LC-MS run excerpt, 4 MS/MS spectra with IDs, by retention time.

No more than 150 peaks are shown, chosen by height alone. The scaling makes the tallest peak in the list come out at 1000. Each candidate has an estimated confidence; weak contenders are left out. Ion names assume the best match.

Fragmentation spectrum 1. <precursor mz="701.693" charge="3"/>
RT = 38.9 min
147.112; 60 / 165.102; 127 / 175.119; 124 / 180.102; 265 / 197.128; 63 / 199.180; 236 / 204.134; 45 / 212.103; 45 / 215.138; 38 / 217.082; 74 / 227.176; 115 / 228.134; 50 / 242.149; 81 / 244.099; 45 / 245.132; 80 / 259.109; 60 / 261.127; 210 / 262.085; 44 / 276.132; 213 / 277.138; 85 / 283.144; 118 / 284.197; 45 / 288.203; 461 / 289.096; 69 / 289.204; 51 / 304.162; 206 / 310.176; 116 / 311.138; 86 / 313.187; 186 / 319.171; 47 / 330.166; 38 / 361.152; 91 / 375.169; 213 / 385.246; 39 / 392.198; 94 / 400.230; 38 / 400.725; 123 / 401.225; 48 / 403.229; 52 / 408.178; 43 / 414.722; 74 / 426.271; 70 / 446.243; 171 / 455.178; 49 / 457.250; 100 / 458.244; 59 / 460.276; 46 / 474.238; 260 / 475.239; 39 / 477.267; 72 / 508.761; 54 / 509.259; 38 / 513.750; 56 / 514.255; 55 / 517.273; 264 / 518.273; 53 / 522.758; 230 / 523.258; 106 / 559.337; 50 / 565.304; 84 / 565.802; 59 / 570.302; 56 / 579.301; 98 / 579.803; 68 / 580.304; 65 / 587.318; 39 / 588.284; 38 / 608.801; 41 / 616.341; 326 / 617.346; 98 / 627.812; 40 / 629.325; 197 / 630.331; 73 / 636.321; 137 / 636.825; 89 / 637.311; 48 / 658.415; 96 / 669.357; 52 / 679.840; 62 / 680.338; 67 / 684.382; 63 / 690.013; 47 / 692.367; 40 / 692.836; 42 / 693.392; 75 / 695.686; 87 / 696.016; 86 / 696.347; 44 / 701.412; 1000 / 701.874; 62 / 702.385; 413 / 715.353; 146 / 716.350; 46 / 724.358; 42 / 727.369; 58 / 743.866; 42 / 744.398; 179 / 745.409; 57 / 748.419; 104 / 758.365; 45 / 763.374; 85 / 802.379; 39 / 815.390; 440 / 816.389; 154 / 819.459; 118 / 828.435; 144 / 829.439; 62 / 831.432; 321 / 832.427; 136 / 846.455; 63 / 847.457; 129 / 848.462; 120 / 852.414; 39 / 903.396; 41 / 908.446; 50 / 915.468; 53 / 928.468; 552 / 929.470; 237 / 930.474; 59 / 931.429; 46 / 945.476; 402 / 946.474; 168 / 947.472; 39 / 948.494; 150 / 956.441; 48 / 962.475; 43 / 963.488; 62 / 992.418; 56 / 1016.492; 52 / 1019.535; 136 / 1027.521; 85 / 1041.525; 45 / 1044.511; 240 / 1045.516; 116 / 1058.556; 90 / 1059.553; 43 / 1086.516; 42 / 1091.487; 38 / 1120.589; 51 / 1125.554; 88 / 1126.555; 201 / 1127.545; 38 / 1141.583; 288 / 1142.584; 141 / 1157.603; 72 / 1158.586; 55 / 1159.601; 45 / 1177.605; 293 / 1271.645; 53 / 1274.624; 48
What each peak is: 175.12 is y1 +R, 288.20 is y2 +L, 403.23 is y3 +D, 517.27 is y4 +N, 616.34 is y5 +V, 744.40 is y6 +Q, 831.43 is y7 +S, 945.48 is y8 +N, 1058.56 is y9 +L, 1274.62 is y11 +SE, 400.23 is b3 +KRD, 715.35 is b5 +WE, 828.44 is b6 +I, 414.72 is b6++, 915.47 is b7 +S, 1044.51 is b8 +E, 522.76 is b8++, 1157.60 is b9 +L, 579.30 is b9++, 1271.65 is b10 +N, 636.32 is b10++, 679.84 is b11++ +S, 743.87 is b12++ +Q, 727.37 is y6-NH3, 1041.53 is y9-NH3, 513.75 is b8-H2O++, 570.30 is b9-H2O++, 627.81 is b10-NH3++, 695.69 is precursor-NH3+++, 330.17 is EIS internal, 289.20 is y2 isotope, 514.26 is b8-H2O++ isotope, 518.27 is y4 isotope, 523.26 is b8++ isotope, 579.80 is b9++ isotope, 580.30 is b9++ 2nd isotope, 617.35 is y5 isotope, 636.83 is b10++ isotope, 680.34 is b11++ isotope, 696.02 is precursor-NH3+++ isotope, 696.35 is precursor-NH3+++ 2nd isotope, 716.35 is b5 isotope, 829.44 is b6 isotope, 946.47 is y8 isotope, 947.47 is y8 2nd isotope, 1045.52 is b8 isotope, 1059.55 is y9 isotope
Plausible peptides:
1) KRDWEISELNSQVNDLR isolated at M+1: 0.99
From protein: Troponin I (PSYICH_LOCUS2233, A0A9P0G3I4) | Residues the ladder does not order: K1-D3, W4-E5

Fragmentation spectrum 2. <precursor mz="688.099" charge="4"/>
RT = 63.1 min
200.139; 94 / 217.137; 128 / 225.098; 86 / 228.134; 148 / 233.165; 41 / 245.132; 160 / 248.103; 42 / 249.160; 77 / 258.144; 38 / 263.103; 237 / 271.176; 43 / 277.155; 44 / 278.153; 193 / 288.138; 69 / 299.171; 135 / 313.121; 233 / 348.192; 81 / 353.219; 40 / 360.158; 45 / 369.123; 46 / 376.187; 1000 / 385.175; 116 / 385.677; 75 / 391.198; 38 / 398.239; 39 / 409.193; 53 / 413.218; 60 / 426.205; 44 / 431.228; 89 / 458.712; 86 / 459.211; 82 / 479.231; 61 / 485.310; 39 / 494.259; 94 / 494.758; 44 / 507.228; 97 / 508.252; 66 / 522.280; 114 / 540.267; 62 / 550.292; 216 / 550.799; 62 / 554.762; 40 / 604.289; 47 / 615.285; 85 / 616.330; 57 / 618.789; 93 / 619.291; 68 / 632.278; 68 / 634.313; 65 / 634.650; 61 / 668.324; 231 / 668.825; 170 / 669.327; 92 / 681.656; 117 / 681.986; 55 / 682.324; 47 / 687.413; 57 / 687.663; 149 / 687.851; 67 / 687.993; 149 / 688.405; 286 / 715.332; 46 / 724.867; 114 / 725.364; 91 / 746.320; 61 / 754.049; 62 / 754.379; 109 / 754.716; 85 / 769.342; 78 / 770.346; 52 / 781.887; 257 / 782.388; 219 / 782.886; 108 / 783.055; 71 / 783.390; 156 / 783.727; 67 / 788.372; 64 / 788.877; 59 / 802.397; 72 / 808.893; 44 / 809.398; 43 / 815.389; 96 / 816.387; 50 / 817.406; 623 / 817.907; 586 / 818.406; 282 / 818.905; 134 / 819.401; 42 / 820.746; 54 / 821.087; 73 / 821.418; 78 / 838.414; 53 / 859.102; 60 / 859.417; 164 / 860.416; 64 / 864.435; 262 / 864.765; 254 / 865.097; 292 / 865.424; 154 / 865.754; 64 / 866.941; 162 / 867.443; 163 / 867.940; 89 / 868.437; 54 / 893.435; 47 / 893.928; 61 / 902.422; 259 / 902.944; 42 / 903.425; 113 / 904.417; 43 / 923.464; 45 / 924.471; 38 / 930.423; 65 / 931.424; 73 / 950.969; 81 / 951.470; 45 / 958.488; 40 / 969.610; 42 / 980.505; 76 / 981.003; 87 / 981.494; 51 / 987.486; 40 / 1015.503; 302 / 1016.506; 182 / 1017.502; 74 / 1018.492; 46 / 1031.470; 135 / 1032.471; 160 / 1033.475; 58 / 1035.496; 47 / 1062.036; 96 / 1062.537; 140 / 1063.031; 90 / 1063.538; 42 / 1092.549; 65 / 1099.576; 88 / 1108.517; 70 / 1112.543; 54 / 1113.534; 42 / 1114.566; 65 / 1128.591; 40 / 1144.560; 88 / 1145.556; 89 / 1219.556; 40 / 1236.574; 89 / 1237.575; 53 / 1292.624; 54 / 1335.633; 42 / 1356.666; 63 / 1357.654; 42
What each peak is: 278.15 is y2 +MK, 409.19 is y3 +M, 522.28 is y4 +L, 1108.52 is y9, 554.76 is y9++, 1236.57 is y10 +Q, 618.79 is y10++, 1335.63 is y11 +V, 668.32 is y11++, 724.87 is y12++ +L, 781.89 is y13++ +N, 817.41 is y14++ +A, 866.94 is y15++ +V, 980.51 is y17++ +NL, 1062.04 is y18++ +Y, 754.05 is y19+++ +H, 783.06 is y20+++ +S, 820.75 is y21+++ +L, 864.44 is y22+++ +M, 288.14 is b3 +GVM, 788.37 is b7, 902.42 is b8 +N, 1015.50 is b9 +L, 508.25 is b9++, 1114.57 is b10 +V, 1219.56 is y10-NH3, 808.89 is y14-NH3++, 1292.62 is b23-NH3++, 299.17 is ANL internal, 360.16 is DLM internal, 391.20 is YNL internal, 398.24 is NLVA internal, 619.29 is y10++ isotope, 668.83 is y11++ isotope, 669.33 is y11++ 2nd isotope, 725.36 is y12++ isotope, 754.38 is y19+++ isotope, 754.72 is y19+++ 2nd isotope, 782.39 is y13++ isotope, 782.89 is y13++ 2nd isotope, 783.39 is y20+++ isotope, 783.73 is y20+++ 2nd isotope, 809.40 is y14-NH3++ isotope, 817.91 is y14++ isotope, 818.41 is y14++ 2nd isotope, 818.91 is y14++ 3rd isotope, 821.09 is y21+++ isotope, 821.42 is y21+++ 2nd isotope, 864.77 is y22+++ isotope, 865.10 is y22+++ 2nd isotope, 865.42 is y22+++ 3rd isotope, 867.44 is y15++ isotope, 867.94 is y15++ 2nd isotope, 868.44 is y15++ 3rd isotope, 903.43 is b8 isotope, 981.00 is y17++ isotope, 1016.51 is b9 isotope, 1017.50 is b9 2nd isotope, 1062.54 is y18++ isotope, 1063.03 is y18++ 2nd isotope, 1063.54 is y18++ 3rd isotope, 1237.58 is y10 isotope
Plausible peptides:
1) GVMLSHYNLVANLVQGEREDLMMK isolated at M+2: 0.99
From protein: Luciferin 4-monooxygenase (PSYICH_LOCUS7509, A0A9P0CUF8) | Residues the ladder does not order: G1-V2, G16-D20, M23-K24

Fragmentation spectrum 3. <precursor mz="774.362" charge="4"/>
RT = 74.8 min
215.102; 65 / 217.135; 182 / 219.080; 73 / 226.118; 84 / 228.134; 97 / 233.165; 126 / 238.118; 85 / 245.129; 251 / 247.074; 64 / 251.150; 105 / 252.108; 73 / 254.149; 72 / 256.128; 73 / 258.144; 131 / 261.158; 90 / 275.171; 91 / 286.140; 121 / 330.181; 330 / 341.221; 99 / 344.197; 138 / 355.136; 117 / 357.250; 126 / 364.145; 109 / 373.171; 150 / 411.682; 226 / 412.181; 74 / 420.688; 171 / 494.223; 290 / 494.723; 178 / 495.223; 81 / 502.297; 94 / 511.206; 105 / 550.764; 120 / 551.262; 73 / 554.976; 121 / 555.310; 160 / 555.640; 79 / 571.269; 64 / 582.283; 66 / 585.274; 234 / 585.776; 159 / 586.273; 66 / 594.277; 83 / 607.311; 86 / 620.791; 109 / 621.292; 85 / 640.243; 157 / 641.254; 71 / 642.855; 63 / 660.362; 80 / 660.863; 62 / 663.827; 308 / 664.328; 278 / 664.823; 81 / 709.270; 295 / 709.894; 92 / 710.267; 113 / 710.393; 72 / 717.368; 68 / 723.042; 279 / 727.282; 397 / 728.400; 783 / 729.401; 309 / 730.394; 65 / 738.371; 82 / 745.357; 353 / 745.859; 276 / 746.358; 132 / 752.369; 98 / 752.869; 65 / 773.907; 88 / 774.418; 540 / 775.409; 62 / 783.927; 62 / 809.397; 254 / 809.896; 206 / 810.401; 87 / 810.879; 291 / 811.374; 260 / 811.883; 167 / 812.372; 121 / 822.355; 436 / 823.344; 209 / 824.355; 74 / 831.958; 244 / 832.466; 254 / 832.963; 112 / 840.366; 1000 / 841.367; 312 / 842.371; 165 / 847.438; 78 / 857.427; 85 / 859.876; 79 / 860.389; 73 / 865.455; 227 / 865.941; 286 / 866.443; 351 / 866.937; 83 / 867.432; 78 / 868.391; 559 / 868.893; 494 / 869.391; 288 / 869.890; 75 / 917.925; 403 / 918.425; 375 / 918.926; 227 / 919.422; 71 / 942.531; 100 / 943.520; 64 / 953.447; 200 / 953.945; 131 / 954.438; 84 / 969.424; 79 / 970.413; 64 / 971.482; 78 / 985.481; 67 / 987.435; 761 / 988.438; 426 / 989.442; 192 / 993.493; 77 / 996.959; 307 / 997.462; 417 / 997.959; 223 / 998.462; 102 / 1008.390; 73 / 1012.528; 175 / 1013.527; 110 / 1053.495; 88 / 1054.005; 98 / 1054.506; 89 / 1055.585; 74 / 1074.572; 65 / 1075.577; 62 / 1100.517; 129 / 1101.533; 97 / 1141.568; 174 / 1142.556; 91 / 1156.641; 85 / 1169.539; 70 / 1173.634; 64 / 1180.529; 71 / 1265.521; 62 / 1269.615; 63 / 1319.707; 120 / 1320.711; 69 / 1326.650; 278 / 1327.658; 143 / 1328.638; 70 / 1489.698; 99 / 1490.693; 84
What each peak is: 275.17 is y2 +QK, 502.30 is y4 +NL, 728.40 is y6 +PE, 865.46 is y7 +H, 1012.53 is y8 +F, 1141.57 is y9 +E, 1269.62 is y10 +Q, 1326.65 is y11 +G, 663.83 is y11++, 1489.70 is y12 +Y, 745.36 is y12++, 810.88 is y13++ +M, 868.39 is y14++ +D, 917.93 is y15++ +V, 953.45 is y16++ +A, 996.96 is y17++ +S, 1053.50 is y18++ +L, 252.11 is b2 +HN, 511.21 is b4 +QM, 640.24 is b5 +E, 727.28 is b6 +S, 364.15 is b6++, 840.37 is b7 +I, 420.69 is b7++, 987.44 is b8 +F, 494.22 is b8++, 1100.52 is b9 +L, 550.76 is b9++, 594.28 is b10++ +S, 258.14 is y2-NH3, 847.44 is y7-H2O, 859.88 is y14-NH3++, 709.27 is b6-H2O, 355.14 is b6-H2O++, 822.36 is b7-H2O, 823.34 is b7-NH3, 411.68 is b7-H2O++, 969.42 is b8-H2O, 970.41 is b8-NH3, 1169.54 is b10-H2O, 585.27 is b10-H2O++, 620.79 is b11-H2O++, 812.37 is a7, 215.10 is VD internal, 219.08 is DM-CO internal, 228.13 is NL internal, 233.17 is IF-CO internal, 247.07 is DM internal, 261.16 is IF internal, 286.14 is AVD internal, 373.17 is SAVD internal, 412.18 is b7-H2O++ isotope, 494.72 is b8++ isotope, 495.22 is b8++ 2nd isotope, 551.26 is b9++ isotope, 585.78 is b10-H2O++ isotope, 586.27 is b10-H2O++ 2nd isotope, 621.29 is b11-H2O++ isotope, 664.33 is y11++ isotope, 710.27 is b6-H2O isotope, 729.40 is y6 isotope, 745.86 is y12++ isotope, 746.36 is y12++ 2nd isotope, 811.37 is y13++ isotope, 811.88 is y13++ 2nd isotope, 841.37 is b7 isotope, 842.37 is b7 2nd isotope, 868.89 is y14++ isotope, 869.39 is y14++ 2nd isotope, 869.89 is y14++ 3rd isotope, 918.43 is y15++ isotope, 918.93 is y15++ 2nd isotope, 919.42 is y15++ 3rd isotope, 953.95 is y16++ isotope, 954.44 is y16++ 2nd isotope, 988.44 is b8 isotope, 989.44 is b8 2nd isotope, 997.46 is y17++ isotope, 997.96 is y17++ 2nd isotope, 998.46 is y17++ 3rd isotope, 1013.53 is y8 isotope, 1054.01 is y18++ isotope, 1054.51 is y18++ 2nd isotope, 1327.66 is y11 isotope, 1490.69 is y12 isotope
Plausible peptides:
1) HNQMESIFLSAVDMYGQEFHPENLQK isolated at M+2: 0.99
From protein: Acetyl-CoA carboxylase (PSYICH_LOCUS350, A0A9P0CJ11) | Residues the ladder does not order: H1-N2, Q3-M4, P21-E22, N23-L24, Q25-K26

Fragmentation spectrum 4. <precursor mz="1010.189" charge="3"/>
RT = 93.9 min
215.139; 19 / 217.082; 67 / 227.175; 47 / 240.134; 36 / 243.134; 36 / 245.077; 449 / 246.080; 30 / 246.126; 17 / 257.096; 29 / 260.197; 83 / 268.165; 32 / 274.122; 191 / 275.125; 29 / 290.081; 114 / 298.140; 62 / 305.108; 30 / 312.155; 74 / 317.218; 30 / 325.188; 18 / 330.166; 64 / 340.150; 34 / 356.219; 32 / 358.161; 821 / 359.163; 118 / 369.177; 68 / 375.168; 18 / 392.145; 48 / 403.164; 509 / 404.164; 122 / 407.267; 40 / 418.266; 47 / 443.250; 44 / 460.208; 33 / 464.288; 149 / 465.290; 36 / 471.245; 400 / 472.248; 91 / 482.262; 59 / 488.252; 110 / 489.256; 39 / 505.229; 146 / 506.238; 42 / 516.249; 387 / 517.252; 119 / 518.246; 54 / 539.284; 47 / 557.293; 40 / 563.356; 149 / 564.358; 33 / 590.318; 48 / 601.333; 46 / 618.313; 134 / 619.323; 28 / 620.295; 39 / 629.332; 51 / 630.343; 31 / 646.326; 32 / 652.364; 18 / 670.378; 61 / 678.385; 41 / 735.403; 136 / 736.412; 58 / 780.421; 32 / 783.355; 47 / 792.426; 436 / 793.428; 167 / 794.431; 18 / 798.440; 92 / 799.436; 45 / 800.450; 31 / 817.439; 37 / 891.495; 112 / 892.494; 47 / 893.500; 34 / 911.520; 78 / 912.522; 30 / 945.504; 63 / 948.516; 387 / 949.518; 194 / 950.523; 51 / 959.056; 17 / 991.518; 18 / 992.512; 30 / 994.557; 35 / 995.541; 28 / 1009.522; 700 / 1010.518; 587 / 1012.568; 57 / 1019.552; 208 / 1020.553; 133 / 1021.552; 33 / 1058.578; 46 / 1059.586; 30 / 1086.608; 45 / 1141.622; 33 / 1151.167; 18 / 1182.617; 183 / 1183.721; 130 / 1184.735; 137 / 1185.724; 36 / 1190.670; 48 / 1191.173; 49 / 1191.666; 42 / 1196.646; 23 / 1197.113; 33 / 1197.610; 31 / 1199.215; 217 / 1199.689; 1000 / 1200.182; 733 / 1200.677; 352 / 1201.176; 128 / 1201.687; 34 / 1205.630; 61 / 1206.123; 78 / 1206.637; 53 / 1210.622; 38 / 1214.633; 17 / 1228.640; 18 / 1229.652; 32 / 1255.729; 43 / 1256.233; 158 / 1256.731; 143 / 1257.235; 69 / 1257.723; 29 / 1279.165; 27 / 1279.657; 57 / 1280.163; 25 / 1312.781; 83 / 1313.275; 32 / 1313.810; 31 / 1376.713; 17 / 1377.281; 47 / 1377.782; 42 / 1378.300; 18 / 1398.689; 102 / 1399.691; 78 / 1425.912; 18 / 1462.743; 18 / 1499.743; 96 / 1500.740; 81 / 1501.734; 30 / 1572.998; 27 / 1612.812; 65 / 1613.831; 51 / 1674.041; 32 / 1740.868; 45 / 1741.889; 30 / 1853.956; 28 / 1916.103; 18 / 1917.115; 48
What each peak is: 260.20 is y2 +LK, 407.27 is y3 +F, 464.29 is y4 +G, 563.36 is y5 +V, 678.39 is y6 +D, 735.40 is y7 +G, 792.43 is y8 +G, 891.50 is y9 +V, 948.52 is y10 +G, 1019.55 is y11 +A, 1182.62 is y12 +Y, 1398.69 is y14 +SE, 1499.74 is y15 +T, 1612.81 is y16 +L, 1740.87 is y17 +Q, 1853.96 is y18 +L, 1205.63 is y24++, 1279.17 is y25++ +F, 245.08 is b2 +DE, 358.16 is b3 +I, 471.25 is b4 +I, 618.31 is b5 +F, 1197.11 is y24-NH3++, 340.15 is b3-H2O, 217.08 is a2, 330.17 is a3, 443.25 is a4, 590.32 is a5, 215.14 is LT internal, 227.18 is II internal, 243.13 is EI internal, 356.22 is EII internal, 557.29 is PTTGSL internal, 246.08 is b2 isotope, 359.16 is b3 isotope, 465.29 is y4 isotope, 472.25 is b4 isotope, 564.36 is y5 isotope, 736.41 is y7 isotope, 793.43 is y8 isotope, 794.43 is y8 2nd isotope, 892.49 is y9 isotope, 893.50 is y9 2nd isotope, 949.52 is y10 isotope, 950.52 is y10 2nd isotope, 1020.55 is y11 isotope, 1021.55 is y11 2nd isotope, 1197.61 is y24-NH3++ isotope, 1206.12 is y24++ isotope, 1279.66 is y25++ isotope, 1280.16 is y25++ 2nd isotope, 1399.69 is y14 isotope, 1500.74 is y15 isotope, 1501.73 is y15 2nd isotope
Plausible peptides:
1) DEIIFPTTGSLLQLTSEYAGVGGDVGFLK isolated at M+1: 0.99
From protein: POTRA domain-containing protein (PSYICH_LOCUS14960, A0A9P0DDY3) | Residues the ladder does not order: D1-E2, P6-L11, S16-E17, L28-K29

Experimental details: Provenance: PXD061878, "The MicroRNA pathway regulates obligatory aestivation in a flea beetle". Taxonomy: Psylliodes chrysocephalus. Sample details: material: whole body, adult females (pool of 4). Proteolysis was carried out with trypsin. Acquisition: HCD on Q Exactive.